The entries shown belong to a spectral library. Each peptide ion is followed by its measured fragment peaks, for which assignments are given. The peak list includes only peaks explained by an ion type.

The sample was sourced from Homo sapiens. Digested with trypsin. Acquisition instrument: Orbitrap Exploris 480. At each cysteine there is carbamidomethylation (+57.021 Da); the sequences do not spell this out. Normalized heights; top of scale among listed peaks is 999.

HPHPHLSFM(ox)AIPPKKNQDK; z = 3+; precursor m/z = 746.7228
110.0712 [234] <imm. H>
129.1019 [163] <y1-H2O>
147.1120 [54] <y1>
235.1184 [833] <b2>
354.1671 [234] <b3-H2O>
394.7001 [59] <b7-H2O²⁺>
429.2415 [65] <y7²⁺>
468.2366 [85] <b8-H2O²⁺>
477.7722 [332] <y8²⁺>
504.2421 [69] <y4>
541.7509 [165] <b9-H2O²⁺>
550.7585 [256] <b9²⁺>
577.2665 [121] <b10-H2O²⁺>
586.2704 [256] <b10²⁺>
632.3339 [51] <y5>
701.3667 [59] <b6-H2O>
808.4248 [136] <y14-NH3²⁺>
857.4861 [204] <y7>
933.9963 [59] <y16²⁺>
934.4979 [84] <y16²⁺ 13C>
936.5159 [82] <y8-H2O>
954.5358 [999] <y8>
Match confidence: very strong, 99%

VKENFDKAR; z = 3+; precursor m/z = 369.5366
101.1075 [286] <imm. K>
120.0807 [698] <imm. F>
175.1197 [471] <y1>
246.1567 [619] <y2>
318.6760 [224] <y5²⁺>
374.2523 [661] <y3>
431.2144 [585] <y7-H2O²⁺>
440.2190 [296] <y7²⁺>
489.2829 [459] <y4>
495.7554 [374] <y8-NH3²⁺>
504.2670 [999] <y8²⁺>
636.3469 [523] <y5>
750.3863 [617] <y6>
879.4286 [599] <y7>
Match confidence: very strong, 99%

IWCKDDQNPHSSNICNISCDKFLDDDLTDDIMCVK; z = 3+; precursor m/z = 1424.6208
129.1022 [415] <y1-H2O>
133.0430 [263] <imm. C(cam)>
147.1128 [290] <y1>
246.1812 [334] <y2>
272.1758 [306] <a2>
289.1329 [392] <CK internal>
300.1710 [589] <b2>
406.2117 [999] <y3>
460.1993 [338] <b3>
537.2529 [771] <y4>
650.3366 [629] <y5>
703.3246 [398] <b5>
765.3625 [733] <y6>
818.3446 [593] <b6>
880.3842 [251] <y7>
914.4305 [225] <y15²⁺>
946.4020 [286] <b7>
981.4363 [299] <y8>
985.4148 [199] <b16²⁺>
1041.9568 [292] <b17²⁺>
1043.4301 [220] <b8-NH3>
1060.4519 [671] <b8>
1094.5186 [524] <y9>
1287.0624 [204] <b21²⁺>
1294.5580 [345] <b10>
1324.5638 [479] <y11>
1325.5684 [685] <y11 13C>
1439.6134 [346] <y12>
1552.6877 [289] <y13>
1606.6973 [317] <y27²⁺>
1699.7517 [267] <y14>
Match confidence: very strong, 99%

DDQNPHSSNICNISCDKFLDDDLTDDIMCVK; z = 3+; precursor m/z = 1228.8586
101.0708 [398] <imm. Q>
129.1022 [999] <y1-H2O>
130.0863 [327] <y1-NH3>
133.0429 [404] <imm. C(cam)>
147.1128 [508] <y1>
231.0608 [285] <b2>
235.1189 [436] <PH internal>
246.1807 [375] <y2>
359.1187 [421] <b3>
406.2118 [882] <y3>
473.1629 [494] <b4>
537.2512 [704] <y4>
650.3367 [557] <y5>
707.2717 [436] <b6>
765.3633 [473] <y6>
794.3062 [348] <b7>
981.4395 [392] <y8>
995.3728 [252] <b9>
1094.5170 [436] <y9>
1108.4645 [522] <b10>
1209.5400 [483] <y10>
1324.5758 [411] <y11>
1382.5525 [237] <b12>
1439.6049 [487] <y12>
1495.6187 [356] <b13>
1552.6827 [379] <y13>
1699.7676 [257] <y14>
1700.7651 [298] <y14 13C>
Match confidence: very strong, 99%

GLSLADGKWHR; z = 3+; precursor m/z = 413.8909
110.0709 [648] <imm. H>
143.1174 [999] <a2>
171.1124 [245] <b2>
175.1186 [358] <y1>
399.7018 [160] <y6²⁺>
426.2167 [80] <y7-H2O²⁺>
435.2209 [161] <y7²⁺>
498.2535 [139] <y3>
683.3702 [126] <y5>
798.3983 [212] <y6>
869.4321 [207] <y7>
Match confidence: very strong, 99%